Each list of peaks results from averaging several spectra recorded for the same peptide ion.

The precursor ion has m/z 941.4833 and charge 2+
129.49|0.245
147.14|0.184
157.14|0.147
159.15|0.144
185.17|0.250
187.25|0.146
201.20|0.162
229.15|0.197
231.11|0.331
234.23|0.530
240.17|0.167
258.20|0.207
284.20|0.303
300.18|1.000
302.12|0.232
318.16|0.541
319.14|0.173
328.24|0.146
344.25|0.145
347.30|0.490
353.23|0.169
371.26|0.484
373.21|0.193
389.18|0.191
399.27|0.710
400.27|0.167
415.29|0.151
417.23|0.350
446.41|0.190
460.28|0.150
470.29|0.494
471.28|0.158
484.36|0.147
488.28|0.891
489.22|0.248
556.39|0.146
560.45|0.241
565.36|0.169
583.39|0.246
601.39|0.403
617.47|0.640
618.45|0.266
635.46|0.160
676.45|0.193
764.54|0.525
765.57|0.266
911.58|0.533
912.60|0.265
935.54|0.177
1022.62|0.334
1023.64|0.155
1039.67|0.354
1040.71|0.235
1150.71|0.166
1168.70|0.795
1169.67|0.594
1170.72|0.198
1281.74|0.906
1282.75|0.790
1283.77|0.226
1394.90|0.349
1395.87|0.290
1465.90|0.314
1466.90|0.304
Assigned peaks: 147.14 (y1) | 231.11 (b2) | 234.23 (y2) | 300.18 (b3-H2O) | 318.16 (b3) | 347.30 (y3) | 389.18 (a4) | 399.27 (b4-H2O) | 400.27 (b4-H2O 13C) | 417.23 (b4) | 446.41 (y4) | 460.28 (a5) | 470.29 (b5-H2O) | 471.28 (b5-H2O 13C) | 488.28 (b5) | 489.22 (b5 13C) | 560.45 (y5) | 583.39 (b6-H2O) | 601.39 (b6) | 617.47 (y6) | 618.45 (y6 13C) | 764.54 (y7) | 765.57 (y7 13C) | 911.58 (y8) | 912.60 (y8 13C) | 1022.62 (y9-NH3) | 1023.64 (y9-NH3 13C) | 1039.67 (y9) | 1040.71 (y9 13C) | 1150.71 (y10-H2O) | 1168.70 (y10) | 1169.67 (y10 13C) | 1281.74 (y11) | 1282.75 (y11 13C) | 1394.90 (y12) | 1395.87 (y12 13C) | 1465.90 (y13) | 1466.90 (y13 13C)
Sequences that fit:
1) DDSVAILEQFFGNVLSK [secure]
Molecular formula: C85H132N20O28 | Calculated monoisotopic mass: 1880.9520 Da | Backbone bonds with an ion: 15 of 16 | Order not fixed by the main ion series: none

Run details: Origin (species): Zea mays. Fragmentation type: HCD. Fragments were measured at unit resolution, so match them within 0.5 m/z.